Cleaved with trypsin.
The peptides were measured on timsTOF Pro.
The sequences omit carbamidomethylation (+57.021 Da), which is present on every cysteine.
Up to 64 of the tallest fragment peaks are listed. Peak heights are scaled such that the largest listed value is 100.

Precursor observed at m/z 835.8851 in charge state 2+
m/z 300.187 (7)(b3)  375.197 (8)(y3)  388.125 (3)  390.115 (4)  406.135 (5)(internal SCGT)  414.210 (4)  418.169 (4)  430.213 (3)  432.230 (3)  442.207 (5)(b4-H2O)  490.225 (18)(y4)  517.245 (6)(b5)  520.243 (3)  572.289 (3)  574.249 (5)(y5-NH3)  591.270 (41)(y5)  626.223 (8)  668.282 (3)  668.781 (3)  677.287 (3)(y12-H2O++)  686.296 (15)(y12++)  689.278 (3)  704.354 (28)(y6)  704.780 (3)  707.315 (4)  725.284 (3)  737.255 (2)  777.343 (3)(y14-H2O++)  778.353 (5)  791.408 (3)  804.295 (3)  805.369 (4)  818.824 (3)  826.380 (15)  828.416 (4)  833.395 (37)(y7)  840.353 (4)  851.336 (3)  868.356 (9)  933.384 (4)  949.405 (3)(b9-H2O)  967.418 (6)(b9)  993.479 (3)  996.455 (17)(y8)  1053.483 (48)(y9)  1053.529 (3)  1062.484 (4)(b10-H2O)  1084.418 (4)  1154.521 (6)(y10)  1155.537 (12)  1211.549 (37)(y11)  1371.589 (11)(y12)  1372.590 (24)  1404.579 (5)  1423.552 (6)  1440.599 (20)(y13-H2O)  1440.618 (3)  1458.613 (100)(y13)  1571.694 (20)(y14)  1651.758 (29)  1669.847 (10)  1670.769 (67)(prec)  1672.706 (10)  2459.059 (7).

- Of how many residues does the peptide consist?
  15 residues.

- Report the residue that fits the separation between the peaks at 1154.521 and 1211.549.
  The step is 57.028; glycine (G) has residue mass 57.021 and matches it.

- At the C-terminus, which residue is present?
  Lysine [K].

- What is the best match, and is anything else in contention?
  VISCGTGYELTDNNK
Assignment confidence: very strong

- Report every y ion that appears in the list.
  y3, y4, y5, y6, y7, y8, y9, y10, y11, y12, y13 and y14.

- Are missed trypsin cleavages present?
  No missed sites.